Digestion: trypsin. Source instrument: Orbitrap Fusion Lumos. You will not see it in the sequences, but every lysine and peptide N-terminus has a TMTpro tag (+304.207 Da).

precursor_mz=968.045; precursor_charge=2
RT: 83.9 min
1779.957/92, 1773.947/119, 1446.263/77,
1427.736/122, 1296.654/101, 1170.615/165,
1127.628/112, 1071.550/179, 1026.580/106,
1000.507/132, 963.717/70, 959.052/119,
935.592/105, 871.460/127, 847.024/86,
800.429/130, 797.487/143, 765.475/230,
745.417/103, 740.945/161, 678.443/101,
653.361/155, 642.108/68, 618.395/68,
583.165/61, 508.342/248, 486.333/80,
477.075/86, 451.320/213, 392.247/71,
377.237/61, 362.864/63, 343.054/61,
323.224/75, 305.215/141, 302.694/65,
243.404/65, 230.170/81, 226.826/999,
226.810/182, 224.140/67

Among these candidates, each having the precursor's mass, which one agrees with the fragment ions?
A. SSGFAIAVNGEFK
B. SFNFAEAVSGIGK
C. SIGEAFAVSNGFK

B, that is, SFNFAEAVSGIGK. The b and y ion matches total 2 for A, 13 for B and 3 for C.

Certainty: high
Peak assignments:
| m/z | ion |
|---|---|
| 305.215 | cleaved tag |
| 392.247 | b1 |
| 451.320 | y1 |
| 508.342 | y2 |
| 653.361 | b3 |
| 678.443 | y4 |
| 765.475 | y5 |
| 800.429 | b4 |
| 871.460 | b5 |
| 935.592 | y7 |
| 959.052 | p-H2O++ |
| 1000.507 | b6 |
| 1071.550 | b7 |
| 1170.615 | b8 |
| 1296.654 | b10-H2O |
| 1427.736 | b11 |